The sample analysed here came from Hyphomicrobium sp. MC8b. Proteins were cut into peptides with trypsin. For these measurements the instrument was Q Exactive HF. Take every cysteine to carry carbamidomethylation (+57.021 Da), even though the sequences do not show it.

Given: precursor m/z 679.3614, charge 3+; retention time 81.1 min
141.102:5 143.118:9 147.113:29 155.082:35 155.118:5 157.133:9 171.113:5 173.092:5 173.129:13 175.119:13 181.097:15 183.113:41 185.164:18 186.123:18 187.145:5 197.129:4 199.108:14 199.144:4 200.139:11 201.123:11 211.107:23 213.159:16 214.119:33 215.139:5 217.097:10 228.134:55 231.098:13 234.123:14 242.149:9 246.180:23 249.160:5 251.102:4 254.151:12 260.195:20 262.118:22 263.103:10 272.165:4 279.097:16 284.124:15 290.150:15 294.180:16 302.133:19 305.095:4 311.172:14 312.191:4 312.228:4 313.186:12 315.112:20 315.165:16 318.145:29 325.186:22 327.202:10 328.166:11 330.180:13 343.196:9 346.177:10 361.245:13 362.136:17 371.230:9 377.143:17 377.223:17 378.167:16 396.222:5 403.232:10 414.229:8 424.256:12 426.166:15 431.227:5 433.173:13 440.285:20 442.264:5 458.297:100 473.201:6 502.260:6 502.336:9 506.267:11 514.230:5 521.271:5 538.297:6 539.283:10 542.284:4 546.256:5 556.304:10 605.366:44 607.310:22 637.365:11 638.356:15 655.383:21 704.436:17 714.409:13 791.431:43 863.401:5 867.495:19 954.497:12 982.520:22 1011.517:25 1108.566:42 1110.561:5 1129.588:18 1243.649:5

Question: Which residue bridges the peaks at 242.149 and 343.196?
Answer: Here the gap is 101.047, a match for threonine (T) with its residue mass of 101.048.

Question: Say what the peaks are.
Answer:
- y1, 147.113
- b3, 242.149
- y2, 246.180
- ATE-18 internal, 284.124
- ATE internal, 302.133
- VNV internal, 313.186
- CPG internal, 315.112
- TVN internal, 315.165
- PGY internal, 318.145
- b4-18, 325.186
- NVI internal, 327.202
- b4, 343.196
- TEM internal, 362.136
- GITV internal, 371.230
- y3, 377.223
- y7^2, 396.222
- b5-18, 424.256
- PGYI internal, 431.227
- ATEM internal, 433.173
- b5, 442.264
- y4, 506.267
- b6-18, 538.297
- b6-17, 539.283
- b6, 556.304
- y5, 607.310
- b7-18, 637.365
- b7-17, 638.356
- b7, 655.383
- y7, 791.431
- y8, 954.497
- y9, 1011.517
- y10, 1108.566

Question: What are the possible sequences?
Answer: AGITVNVICPGYIATEMVK
Conf.: fairly confident

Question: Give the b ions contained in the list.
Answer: b3, b4, b5, b6 and b7.

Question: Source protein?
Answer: 3-oxoacyl-[acyl-carrier-protein] reductase /acetoacetyl-CoA reductase (SAMN04488557_2761, A0A1I7NQ42, Hyphomicrobium facile), residues 168 to 186.